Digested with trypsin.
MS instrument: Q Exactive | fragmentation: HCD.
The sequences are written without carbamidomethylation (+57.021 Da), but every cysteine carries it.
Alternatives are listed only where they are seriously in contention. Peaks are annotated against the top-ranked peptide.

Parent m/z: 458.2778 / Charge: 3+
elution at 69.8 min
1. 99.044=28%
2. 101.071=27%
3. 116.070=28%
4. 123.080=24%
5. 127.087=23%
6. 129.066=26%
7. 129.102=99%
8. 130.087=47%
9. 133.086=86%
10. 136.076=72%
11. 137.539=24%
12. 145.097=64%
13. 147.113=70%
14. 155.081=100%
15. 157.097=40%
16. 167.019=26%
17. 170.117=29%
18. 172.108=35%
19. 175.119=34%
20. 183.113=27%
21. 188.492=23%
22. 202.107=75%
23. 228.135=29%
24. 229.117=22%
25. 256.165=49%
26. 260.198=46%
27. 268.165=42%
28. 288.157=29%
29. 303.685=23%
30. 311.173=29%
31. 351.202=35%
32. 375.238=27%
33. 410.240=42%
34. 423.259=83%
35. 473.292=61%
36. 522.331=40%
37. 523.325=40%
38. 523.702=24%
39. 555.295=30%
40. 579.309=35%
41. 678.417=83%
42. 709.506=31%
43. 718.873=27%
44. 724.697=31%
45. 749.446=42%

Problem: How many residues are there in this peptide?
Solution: Residue count: 14.

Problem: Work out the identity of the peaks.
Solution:
147.113 y1
260.198 y2
423.259 y3
522.331 y4
678.417 y6
749.446 y7
375.238 y7(2+)
157.097 b2
256.165 b3
410.240 b5
523.325 b6
130.087 y1-NH3
473.292 y9-H2O(2+)
129.102 a2
101.071 internal AG-CO
127.087 internal PG-CO
129.066 internal AG
155.081 internal PG
228.135 internal AGV
268.165 internal PGL
311.173 internal GVPG
136.076 imm Y

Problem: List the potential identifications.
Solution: VGVPGLTAGVVYLK
Estimated confidence: high
Also possible: none in contention

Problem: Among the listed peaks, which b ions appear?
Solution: b2, b3, b5 and b6.

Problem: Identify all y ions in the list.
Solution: y1, y2, y3, y4, y6 and y7.